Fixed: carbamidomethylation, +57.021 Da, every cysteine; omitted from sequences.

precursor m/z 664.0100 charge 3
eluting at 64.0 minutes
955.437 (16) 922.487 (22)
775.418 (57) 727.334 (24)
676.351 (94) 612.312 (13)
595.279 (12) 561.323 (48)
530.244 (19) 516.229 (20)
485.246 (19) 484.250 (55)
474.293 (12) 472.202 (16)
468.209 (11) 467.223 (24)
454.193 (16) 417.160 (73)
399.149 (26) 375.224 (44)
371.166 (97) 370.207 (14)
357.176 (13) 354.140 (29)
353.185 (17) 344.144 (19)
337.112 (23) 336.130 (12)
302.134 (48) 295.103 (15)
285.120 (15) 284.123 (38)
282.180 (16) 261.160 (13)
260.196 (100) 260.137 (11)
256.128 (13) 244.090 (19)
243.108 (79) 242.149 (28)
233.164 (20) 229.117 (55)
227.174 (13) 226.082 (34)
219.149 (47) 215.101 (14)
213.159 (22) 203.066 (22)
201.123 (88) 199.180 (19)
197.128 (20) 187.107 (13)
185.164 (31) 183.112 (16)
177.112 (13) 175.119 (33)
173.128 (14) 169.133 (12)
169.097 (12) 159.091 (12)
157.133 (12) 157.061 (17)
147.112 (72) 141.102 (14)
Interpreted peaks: 260.196 = y2; 371.166 = b3; 676.351 = y6; 201.123 = DL-CO internal; 243.108 = b2; 417.160 = N[Deamidated]SVD internal; 147.112 = y1; 775.418 = y7; 229.117 = DL internal; 484.250 = b4; 302.134 = VN[Deamidated]S internal; 561.323 = y5; 375.224 = y3; 284.123 = VN[Deamidated]S-H2O internal; 226.082 = b2-NH3; 354.140 = b3-NH3; 242.149 = QL internal; 727.334 = b6; 467.223 = b4-NH3; 203.066 = N[Deamidated]S internal; 922.487 = y8; 233.164 = LF-CO internal; 244.090 = QD internal; 344.144 = DLD internal; 955.437 = b8; 472.202 = QDLD internal; 215.101 = VN[Deamidated] internal; 370.207 = QQL internal; 357.176 = LQD internal; 612.312 = b5; 261.160 = LF internal; 187.107 = SV internal; 169.097 = SV-H2O internal; 474.293 = y4; 595.279 = b5-NH3
Peptide candidates: {"NQQLQDLDLFVN[Deamidated]SVDLK": 0.50, "NQQLQDLDIFVN[Deamidated]SVDIK": 0.50}

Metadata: The digestion used trypsin. Fragmentation = HCD.